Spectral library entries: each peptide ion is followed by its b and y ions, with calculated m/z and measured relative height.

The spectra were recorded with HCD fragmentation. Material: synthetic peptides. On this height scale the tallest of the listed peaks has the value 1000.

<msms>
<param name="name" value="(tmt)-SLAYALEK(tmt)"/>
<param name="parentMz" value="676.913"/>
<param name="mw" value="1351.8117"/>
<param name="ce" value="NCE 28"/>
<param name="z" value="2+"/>
<mzs>317.202 376.276 430.286 501.323 505.318 618.402 664.387 689.440 735.424 848.508 852.503 923.540 977.551 1036.624</mzs>
<intensities>540 800 730 1000 450 600 830 840 650 370 840 550 490 280</intensities>
<assignment>"b1+" "y1+" "b2+" "b3+" "y2+" "y3+" "b4+" "y4+" "b5+" "b6+" "y5+" "y6+" "b7+" "y7+"</assignment>
</msms>

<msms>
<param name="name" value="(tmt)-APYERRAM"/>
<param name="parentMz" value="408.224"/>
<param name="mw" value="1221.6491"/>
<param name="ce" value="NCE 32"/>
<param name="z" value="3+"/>
<mzs>150.058 267.152 301.207 377.197 398.260 423.737 461.732 501.788 537.306 561.323 690.366 922.456</mzs>
<intensities>60 190 1000 50 90 60 200 110 20 190 170 30</intensities>
<assignment>"y1+" "y4++" "b1+" "y3+" "b2+" "b5++" "y7++" "b6++" "b7++" "b3+" "b4+" "y7+"</assignment>
</msms>

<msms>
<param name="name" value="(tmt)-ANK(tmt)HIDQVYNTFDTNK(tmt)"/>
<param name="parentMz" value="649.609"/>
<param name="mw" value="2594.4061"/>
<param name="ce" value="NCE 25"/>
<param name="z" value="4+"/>
<mzs>296.187 376.276 422.584 455.287 455.607 477.758 490.319 509.961 511.829 547.975 569.343 581.658 591.366 630.681 633.372 669.023 682.906 702.706 706.393 764.438 821.459 853.462 871.983 945.517 954.509 1003.031 1068.552</mzs>
<intensities>80 390 170 80 360 50 430 210 70 320 140 560 480 110 470 470 430 130 1000 440 390 320 320 110 140 110 80</intensities>
<assignment>"y3++" "y1+" "b7+++" "b4++" "b8+++" "y6++" "y2+" "b9+++" "b5++" "b10+++" "b6++" "b11+++" "y3+" "b12+++" "b7++" "b13+++" "b8++" "b14+++" "y4+" "b9++" "b10++" "y5+" "b11++" "b12++" "y6+" "b13++" "y7+"</assignment>
</msms>

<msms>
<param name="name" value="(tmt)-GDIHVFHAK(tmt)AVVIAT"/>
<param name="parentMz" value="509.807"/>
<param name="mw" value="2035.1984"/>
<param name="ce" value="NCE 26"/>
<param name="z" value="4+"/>
<mzs>120.066 191.103 326.684 376.219 402.219 449.753 462.289 488.622 512.301 515.303 518.282 545.324 553.801 578.347 616.042 639.721</mzs>
<intensities>170 100 40 30 80 20 110 50 110 10 20 360 20 1000 720 340</intensities>
<assignment>"y1+" "y2+" "b4++" "b5++" "b2+" "b6++" "y11+++" "b9+++" "b10+++" "b3+" "b7++" "b11+++" "b8++" "b12+++" "b13+++" "b14+++"</assignment>
</msms>

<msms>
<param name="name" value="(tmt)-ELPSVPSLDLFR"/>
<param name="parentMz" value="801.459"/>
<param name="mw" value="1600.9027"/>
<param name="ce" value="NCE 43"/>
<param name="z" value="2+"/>
<mzs>175.119 322.187 359.213 435.271 472.297 550.298 569.350 656.382 663.382 750.414 755.450 847.467 939.535 946.536 1033.568 1130.620 1167.646 1243.704</mzs>
<intensities>300 70 1000 550 340 40 40 220 20 10 150 140 10 20 30 220 40 70</intensities>
<assignment>"y1+" "y2+" "b1+" "y3+" "b2+" "y4+" "b3+" "b4+" "y5+" "y6+" "b5+" "y7+" "b7+" "y8+" "y9+" "y10+" "b9+" "y11+"</assignment>
</msms>

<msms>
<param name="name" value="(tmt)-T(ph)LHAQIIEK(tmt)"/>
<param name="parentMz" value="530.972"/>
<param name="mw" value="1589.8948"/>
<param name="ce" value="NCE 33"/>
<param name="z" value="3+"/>
<mzs>309.705 331.167 366.686 376.276 411.184 430.276 430.715 487.257 505.318 524.268 534.324 543.799 590.866 608.320 618.402 661.327 731.486 732.364 859.545 860.423 930.582</mzs>
<intensities>20 300 190 200 50 20 1000 340 540 20 20 40 20 10 560 70 210 60 50 20 30</intensities>
<assignment>"y3++" "b3++" "b4++" "y1+" "b1+" "y5++" "b5++" "b6++" "y2+" "b2+" "y7++" "b7++" "y8++" "b8++" "y3+" "b3+" "y4+" "b4+" "y5+" "b5+" "y6+"</assignment>
</msms>

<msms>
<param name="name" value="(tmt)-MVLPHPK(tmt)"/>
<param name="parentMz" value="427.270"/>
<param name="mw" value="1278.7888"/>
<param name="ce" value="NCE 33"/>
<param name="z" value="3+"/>
<mzs>237.168 305.697 354.224 361.211 376.276 404.241 460.279 473.328 573.363 610.387 670.416 707.440 807.475</mzs>
<intensities>160 20 30 50 350 60 310 1000 870 20 60 30 30</intensities>
<assignment>"y2++" "y3++" "y4++" "b1+" "y1+" "b5++" "b2+" "y2+" "b3+" "y3+" "b4+" "y4+" "b5+"</assignment>
</msms>